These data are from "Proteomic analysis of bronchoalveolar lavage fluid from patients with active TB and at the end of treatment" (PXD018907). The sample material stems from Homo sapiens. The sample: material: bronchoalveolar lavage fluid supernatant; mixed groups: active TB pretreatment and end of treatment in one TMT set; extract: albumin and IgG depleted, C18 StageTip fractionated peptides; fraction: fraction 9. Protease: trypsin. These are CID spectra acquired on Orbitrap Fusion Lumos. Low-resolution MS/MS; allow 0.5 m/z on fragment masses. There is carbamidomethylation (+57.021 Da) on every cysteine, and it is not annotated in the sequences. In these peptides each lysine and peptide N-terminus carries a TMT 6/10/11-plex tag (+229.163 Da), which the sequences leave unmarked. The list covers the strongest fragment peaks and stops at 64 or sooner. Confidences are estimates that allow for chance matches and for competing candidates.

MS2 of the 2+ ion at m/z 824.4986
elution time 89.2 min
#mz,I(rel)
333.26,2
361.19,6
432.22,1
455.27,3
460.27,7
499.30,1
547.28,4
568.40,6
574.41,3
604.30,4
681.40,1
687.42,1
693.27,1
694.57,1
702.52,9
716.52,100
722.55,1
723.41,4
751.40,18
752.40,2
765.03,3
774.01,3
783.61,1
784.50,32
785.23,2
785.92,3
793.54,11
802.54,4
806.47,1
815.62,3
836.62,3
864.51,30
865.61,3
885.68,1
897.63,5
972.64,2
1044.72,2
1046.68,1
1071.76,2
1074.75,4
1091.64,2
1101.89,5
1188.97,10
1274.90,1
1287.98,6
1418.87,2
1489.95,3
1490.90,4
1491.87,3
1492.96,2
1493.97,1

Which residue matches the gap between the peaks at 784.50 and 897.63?
They sit 113.13 apart, and that matches leucine or isoleucine (L/I) (residue mass 113.08).

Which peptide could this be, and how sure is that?
MVSGFIPLKPT
Chance of being right: 99%

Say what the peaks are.
333.26: a1, 361.19: b1, 460.27: b2, 547.28: b3, 574.41: y3, 604.30: b4, 716.52: b9++, 723.41: a5, 751.40: b5, 752.40: b5 iso1, 765.03: b10++, 784.50: y5, 815.62: p-H2O++, 836.62: a6, 864.51: b6, 865.61: b6 iso1, 897.63: y6, 1074.75: b8, 1188.97: y9

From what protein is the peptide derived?
Pregnancy zone protein (PZP, P20742), residues 1391 to 1401; the same sequence is also encoded elsewhere (other genes: 2).

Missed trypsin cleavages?
The peptide contains none.